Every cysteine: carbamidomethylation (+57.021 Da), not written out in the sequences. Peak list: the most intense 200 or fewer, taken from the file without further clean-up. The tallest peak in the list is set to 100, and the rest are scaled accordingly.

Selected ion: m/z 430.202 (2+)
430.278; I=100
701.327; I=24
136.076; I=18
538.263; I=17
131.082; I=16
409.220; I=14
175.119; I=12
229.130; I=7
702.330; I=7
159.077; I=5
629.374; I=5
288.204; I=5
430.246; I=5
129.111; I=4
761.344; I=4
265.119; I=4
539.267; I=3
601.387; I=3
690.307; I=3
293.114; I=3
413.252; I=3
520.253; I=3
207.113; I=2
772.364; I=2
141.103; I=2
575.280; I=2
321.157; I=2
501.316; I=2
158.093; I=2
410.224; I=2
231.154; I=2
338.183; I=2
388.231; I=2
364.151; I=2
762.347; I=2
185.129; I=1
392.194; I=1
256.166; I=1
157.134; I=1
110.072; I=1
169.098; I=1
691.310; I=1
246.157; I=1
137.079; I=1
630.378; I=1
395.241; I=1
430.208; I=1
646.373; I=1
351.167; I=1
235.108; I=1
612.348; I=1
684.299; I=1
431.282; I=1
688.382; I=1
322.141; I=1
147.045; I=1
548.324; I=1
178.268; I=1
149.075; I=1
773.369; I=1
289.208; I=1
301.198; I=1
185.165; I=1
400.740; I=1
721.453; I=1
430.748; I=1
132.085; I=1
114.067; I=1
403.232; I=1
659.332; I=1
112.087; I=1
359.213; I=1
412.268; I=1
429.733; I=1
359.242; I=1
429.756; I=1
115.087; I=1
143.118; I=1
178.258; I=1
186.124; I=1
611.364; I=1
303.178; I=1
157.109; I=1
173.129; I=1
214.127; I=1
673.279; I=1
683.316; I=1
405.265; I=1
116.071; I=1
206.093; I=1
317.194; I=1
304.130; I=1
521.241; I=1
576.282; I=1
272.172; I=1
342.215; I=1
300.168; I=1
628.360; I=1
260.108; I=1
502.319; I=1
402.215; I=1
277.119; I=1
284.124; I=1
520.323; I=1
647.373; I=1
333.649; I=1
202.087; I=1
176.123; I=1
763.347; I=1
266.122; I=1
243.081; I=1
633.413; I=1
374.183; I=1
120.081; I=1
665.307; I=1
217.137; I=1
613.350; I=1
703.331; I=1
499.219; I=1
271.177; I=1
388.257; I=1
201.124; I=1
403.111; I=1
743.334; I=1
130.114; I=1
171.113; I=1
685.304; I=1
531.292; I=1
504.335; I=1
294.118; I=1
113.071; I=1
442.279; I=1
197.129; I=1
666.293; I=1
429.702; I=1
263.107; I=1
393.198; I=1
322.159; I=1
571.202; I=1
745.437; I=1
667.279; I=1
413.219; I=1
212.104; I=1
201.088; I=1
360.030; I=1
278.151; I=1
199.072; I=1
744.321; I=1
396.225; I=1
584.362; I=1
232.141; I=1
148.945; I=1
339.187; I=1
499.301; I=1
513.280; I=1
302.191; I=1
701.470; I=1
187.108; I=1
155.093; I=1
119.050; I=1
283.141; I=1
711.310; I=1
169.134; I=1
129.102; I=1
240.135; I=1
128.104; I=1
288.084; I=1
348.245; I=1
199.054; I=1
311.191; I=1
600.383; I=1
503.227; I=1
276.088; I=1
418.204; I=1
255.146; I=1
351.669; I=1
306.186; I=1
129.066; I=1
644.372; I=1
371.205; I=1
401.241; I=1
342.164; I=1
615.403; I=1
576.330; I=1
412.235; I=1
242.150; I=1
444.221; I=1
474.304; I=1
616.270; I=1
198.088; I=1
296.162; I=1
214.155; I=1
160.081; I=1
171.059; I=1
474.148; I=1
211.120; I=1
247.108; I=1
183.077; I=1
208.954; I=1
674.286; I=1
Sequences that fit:
#1 SAYEAYR (99%)
Modifications: none
Bond coverage: 6 of 6
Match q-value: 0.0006
From protein: Hypothetical conserved membrane protein (RHE_CH02518, Q2K792)
Protein's organism: Rhizobium etli
Annotation: 701.327 y5, 136.076 Imm-Y, 538.263 y4, 131.082 a2, 409.220 y3, 175.119 y1, 702.330 y5 isotope, 159.077 b2, 265.119 int YE-CO, 539.267 y4 isotope, 293.114 int YE, 520.253 y4-H2O, 207.113 int AY-CO, 772.364 y6, 321.157 y2-NH3, 158.093 y1-NH3, 410.224 y3 isotope, 338.183 y2, 364.151 int AYE, 392.194 y3-NH3, 137.079 Imm-Y isotope, 351.167 y5++, 235.108 int AY, 684.299 y5-NH3, 322.141 b3, 773.369 y6 isotope, 132.085 a2 isotope, 112.087 Imm-R-NH3, 157.109 y1-H2O, 683.316 y5-H2O, 304.130 b3-H2O, 521.241 y4-NH3, 176.123 y1 isotope, 266.122 int YE-CO isotope, 703.331 y5 2nd isotope, 685.304 y5-NH3 isotope, 294.118 int YE isotope, 393.198 y3-NH3 isotope, 322.159 y2-NH3 isotope, 667.279 b6-H2O, 201.088 int EA, 339.187 y2 isotope, 351.669 y5++ isotope, 342.164 y5-H2O++, 160.081 b2 isotope, 183.077 int EA-H2O

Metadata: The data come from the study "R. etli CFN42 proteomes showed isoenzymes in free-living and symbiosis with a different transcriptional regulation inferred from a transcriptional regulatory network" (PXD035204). Sample source (organism): Rhizobium etli CFN 42. Recorded for this sample: strain: CFN42; material: free-living cells; setting: free-living culture; time: 6 h growth; medium: minimal medium with ammonium chloride and succinate. Protease used: trypsin. Fragmentation by HCD; spectra measured on LTQ.